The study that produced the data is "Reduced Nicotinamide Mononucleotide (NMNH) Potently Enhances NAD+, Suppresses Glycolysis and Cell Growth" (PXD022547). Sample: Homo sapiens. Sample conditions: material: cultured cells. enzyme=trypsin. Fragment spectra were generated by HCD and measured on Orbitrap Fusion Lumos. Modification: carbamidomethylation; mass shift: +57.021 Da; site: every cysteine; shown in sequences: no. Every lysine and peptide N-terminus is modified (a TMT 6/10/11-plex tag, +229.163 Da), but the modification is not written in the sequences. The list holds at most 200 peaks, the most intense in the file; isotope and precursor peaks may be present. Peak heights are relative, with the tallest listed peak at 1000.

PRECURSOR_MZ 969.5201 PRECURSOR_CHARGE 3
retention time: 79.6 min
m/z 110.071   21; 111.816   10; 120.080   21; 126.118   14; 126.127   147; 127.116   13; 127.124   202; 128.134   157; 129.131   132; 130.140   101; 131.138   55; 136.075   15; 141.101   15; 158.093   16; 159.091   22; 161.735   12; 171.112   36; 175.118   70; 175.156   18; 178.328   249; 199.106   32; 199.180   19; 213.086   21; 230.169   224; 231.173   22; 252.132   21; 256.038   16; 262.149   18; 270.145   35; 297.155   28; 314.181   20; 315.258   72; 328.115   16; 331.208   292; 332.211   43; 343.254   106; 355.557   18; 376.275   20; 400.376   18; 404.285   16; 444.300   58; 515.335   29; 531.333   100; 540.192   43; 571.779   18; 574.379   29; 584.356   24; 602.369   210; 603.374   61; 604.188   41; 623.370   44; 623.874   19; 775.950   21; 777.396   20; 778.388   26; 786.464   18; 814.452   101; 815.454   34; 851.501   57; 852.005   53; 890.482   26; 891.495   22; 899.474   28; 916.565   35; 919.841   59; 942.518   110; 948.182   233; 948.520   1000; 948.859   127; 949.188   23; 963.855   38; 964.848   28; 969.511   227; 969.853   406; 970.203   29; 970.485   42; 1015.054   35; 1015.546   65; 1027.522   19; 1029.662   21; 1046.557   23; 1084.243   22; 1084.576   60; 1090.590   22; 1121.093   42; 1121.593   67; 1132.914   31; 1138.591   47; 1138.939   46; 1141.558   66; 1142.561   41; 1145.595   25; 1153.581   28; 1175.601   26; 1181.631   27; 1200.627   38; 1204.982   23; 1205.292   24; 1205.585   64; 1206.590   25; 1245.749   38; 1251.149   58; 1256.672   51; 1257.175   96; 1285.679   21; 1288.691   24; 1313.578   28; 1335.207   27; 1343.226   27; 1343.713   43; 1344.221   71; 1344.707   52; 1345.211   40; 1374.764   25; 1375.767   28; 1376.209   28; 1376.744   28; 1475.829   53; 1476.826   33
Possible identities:
1) ITSAPDM(+15.99)EDILTESEIKLDGVR 99%
Mods: oxidation on M7; Elemental formula: C119[13C]8H214N28[15N]2O44S; Calculated mass: 2905.5360 Da; Error: +0.8 ppm; Explained intensity: 42%; Bonds covered: 13 of 21; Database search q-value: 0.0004; Protein match: Translin-associated protein X (TSNAX, Q99598); Protein positions: 77-98; Precursor neutral mass: 2905.538 Da; Order not fixed by the main ion series: P5-D6, M7-D9, S14-E15, K17-D19, G20-V21
Identified fragments: 175.118 = y1, 331.208 = y3, 916.565 = y6, 1029.662 = y7, 515.335 = y7++, 1245.749 = y9, 623.370 = y9++, 1374.764 = y10, 1475.829 = y11, 851.501 = y13++, 343.254 = b1, 444.300 = b2, 531.333 = b3, 602.369 = b4, 814.452 = b6, 1288.691 = b19++, 158.093 = y1-NH3, 314.181 = y3-NH3, 584.356 = b4-H2O, 1141.558 = b9-CH4SO, 315.258 = a1, 574.379 = a4, 948.182 = parent-CH4SO+++, 963.855 = parent-NH3+++, 604.188 = int. PDM(+15.99)ED, 230.169 = whole tag, 126.118 = reporter ion, 126.127 = reporter ion, 127.124 = reporter ion, 128.134 = reporter ion, 129.131 = reporter ion, 130.140 = reporter ion, 131.138 = reporter ion, 231.173 = whole tag isotope, 332.211 = y3 isotope, 603.374 = b4 isotope, 623.874 = y9++ isotope, 815.454 = b6 isotope, 852.005 = y13++ isotope, 1142.561 = b9-CH4SO isotope, 1375.767 = y10 isotope, 1476.826 = y11 isotope